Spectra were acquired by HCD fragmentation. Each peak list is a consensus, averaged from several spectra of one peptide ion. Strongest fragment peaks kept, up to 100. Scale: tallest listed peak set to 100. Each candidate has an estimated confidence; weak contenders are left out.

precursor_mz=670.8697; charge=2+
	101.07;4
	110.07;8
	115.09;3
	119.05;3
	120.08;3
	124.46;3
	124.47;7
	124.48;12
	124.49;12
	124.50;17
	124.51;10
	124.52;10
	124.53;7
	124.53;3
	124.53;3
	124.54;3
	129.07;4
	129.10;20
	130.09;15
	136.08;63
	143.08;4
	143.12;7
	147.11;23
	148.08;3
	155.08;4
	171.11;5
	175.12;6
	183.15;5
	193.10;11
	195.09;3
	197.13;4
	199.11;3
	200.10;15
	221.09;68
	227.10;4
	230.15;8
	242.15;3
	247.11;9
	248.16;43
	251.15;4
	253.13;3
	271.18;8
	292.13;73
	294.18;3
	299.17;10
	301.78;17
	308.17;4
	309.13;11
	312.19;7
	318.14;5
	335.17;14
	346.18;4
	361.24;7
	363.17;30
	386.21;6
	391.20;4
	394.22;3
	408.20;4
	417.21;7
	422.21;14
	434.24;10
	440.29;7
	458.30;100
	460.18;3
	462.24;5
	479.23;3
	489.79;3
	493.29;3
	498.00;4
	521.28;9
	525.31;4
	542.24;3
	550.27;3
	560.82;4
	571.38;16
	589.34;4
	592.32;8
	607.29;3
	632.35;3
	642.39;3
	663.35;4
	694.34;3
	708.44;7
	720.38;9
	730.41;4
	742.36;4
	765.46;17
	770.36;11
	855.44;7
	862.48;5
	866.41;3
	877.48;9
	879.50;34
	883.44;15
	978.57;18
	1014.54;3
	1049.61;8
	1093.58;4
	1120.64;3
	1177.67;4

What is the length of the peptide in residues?
Number of residues: 13.

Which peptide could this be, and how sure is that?
YGAAVNGHLPLTK (near certain)

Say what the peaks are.
y4 = 458.30, b3 = 292.13, b2 = 221.09, Imm-Y = 136.08, y2 = 248.16, y8 = 879.50, b4 = 363.17, y1 = 147.11, y1-H2O = 129.10, y9 = 978.57, y7 = 765.46, y5 = 571.38, GAA internal = 200.10, b9 = 883.44, y1-NH3 = 130.09, a4 = 335.17, NGHL internal = 422.21, b8 = 770.36, NGH internal = 309.13, a2 = 193.10, a5 = 434.24, GAAV internal = 299.17, y10 = 1049.61, y2-H2O = 230.15, Imm-H = 110.07, PLT internal = 312.19, AV-CO internal = 143.12, y4-H2O = 440.29, y3 = 361.24, y6 = 708.44, a9 = 855.44, b5 = 462.24, y8-NH3 = 862.48, AV internal = 171.11, y12 = 1177.67, GA internal = 129.07, y10^2 = 525.31, b11 = 1093.58, a8 = 742.36, AA internal = 143.08, GHL internal = 308.17, VNGH internal = 408.20, GA-CO internal = 101.07, y12^2 = 589.34, y11^2 = 560.82, HL internal = 251.15, y11 = 1120.64, b9-NH3 = 866.41, AA-CO internal = 115.09, PLT-H2O internal = 294.18, y9^2 = 489.79, GH internal = 195.09, AAV internal = 242.15

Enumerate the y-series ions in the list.
y1, y2, y3, y4, y5, y6, y7, y8, y9, y10, y11 and y12.

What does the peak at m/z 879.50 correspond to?
The peak at m/z 879.50 belongs to y8, i.e. the last 8 residues (NGHLPLTK), charge 1+.

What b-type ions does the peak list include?
b2, b3, b4, b5, b8, b9 and b11.